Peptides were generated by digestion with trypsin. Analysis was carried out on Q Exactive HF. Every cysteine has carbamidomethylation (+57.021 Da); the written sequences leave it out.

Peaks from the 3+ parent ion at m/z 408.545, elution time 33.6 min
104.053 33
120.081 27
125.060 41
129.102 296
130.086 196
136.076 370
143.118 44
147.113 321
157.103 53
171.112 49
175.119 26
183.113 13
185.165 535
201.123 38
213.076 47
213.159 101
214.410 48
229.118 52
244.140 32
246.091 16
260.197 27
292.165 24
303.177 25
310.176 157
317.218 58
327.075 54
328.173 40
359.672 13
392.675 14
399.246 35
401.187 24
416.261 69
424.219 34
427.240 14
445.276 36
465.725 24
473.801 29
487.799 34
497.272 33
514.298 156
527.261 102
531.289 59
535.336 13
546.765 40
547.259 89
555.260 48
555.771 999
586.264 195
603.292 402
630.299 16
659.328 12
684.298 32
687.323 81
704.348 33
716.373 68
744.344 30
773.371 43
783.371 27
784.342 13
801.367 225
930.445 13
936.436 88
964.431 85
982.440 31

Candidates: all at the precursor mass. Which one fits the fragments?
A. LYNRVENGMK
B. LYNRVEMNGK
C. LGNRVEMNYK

Answer: C

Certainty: secure, 99%
Peak identities: 147.113 y1, 310.176 y2, 424.219 y3, 555.260 y4, 684.298 y5, 783.371 y6, 527.261 y8++, 555.771 y9++, 171.112 b2, 129.102 y1-H2O, 130.086 y1-NH3, 292.165 y2-H2O, 546.765 y9-H2O++, 547.259 y9-NH3++, 143.118 a2, 201.123 int(VE-CO), 229.118 int(VE), 246.091 int(MN), 328.173 int(GNR), 427.240 int(GNRV), 104.053 immonium M, 136.076 immonium Y